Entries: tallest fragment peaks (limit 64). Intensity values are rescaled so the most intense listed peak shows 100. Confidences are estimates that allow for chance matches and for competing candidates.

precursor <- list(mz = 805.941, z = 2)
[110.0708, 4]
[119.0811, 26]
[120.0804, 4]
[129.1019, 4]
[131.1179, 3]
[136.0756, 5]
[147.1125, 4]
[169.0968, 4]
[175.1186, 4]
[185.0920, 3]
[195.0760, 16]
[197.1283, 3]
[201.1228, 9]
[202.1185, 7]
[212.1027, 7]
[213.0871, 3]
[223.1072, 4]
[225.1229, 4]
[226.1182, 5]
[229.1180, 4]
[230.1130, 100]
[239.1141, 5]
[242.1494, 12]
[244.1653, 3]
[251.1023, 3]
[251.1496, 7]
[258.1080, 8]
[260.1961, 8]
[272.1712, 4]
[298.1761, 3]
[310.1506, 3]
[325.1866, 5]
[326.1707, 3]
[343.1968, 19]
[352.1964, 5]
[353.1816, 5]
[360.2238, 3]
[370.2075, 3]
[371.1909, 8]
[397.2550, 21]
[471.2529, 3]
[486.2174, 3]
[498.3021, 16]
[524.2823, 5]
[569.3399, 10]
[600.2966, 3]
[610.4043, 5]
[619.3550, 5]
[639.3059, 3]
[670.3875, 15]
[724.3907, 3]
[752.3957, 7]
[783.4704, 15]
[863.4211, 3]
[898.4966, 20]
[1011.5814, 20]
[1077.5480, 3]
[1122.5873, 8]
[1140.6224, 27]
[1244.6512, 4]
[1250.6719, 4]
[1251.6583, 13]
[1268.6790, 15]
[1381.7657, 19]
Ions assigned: 110.0708 = H immonium, 129.1019 = y1-H2O, 147.1125 = y1, 201.1228 = internal-LD-CO, 202.1185 = a2, 212.1027 = b2-H2O, 213.0871 = b2-NH3, 229.1180 = internal-LD, 230.1130 = b2, 239.1141 = internal-TH, 242.1494 = internal-QL, 251.1496 = internal-HL, 258.1080 = internal-QE, 260.1961 = y2, 310.1506 = internal-ATH, 325.1866 = b3-H2O, 326.1707 = b3-NH3, 343.1968 = b3, 352.1964 = internal-THL, 353.1816 = internal-LQE-H2O, 370.2075 = internal-QLQ, 371.1909 = internal-LQE, 397.2550 = y3, 471.2529 = b4, 486.2174 = internal-QELD, 498.3021 = y4, 569.3399 = y5, 600.2966 = b5, 670.3875 = y6, 783.4704 = y7, 898.4966 = y8, 1011.5814 = y9, 1140.6224 = y10, 1250.6719 = y11-H2O, 1251.6583 = y11-NH3, 1268.6790 = y11, 1381.7657 = y12
First choice: TQLQELDLTATHLK (confidence 0.99)
PTMs: none
Monoisotopic mass: 1609.8675 Da
Explained intensity: 75%
Cleavages seen: 12 of 13
Precursor neutral mass: 1609.867 Da
Residues the ladder does not order: T1-Q2

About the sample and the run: Sample species: Homo sapiens. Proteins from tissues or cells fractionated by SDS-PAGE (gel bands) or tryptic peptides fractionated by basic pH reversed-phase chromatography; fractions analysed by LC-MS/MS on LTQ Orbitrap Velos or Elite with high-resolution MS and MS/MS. Experimental condition: clinical group: histologically normal; time: adult; material: B cells; extract: basic reversed-phase peptide fractionation; method: basic reversed-phase fractionation, LTQ Orbitrap Elite; fraction: 11. Precursors were fragmented using HCD.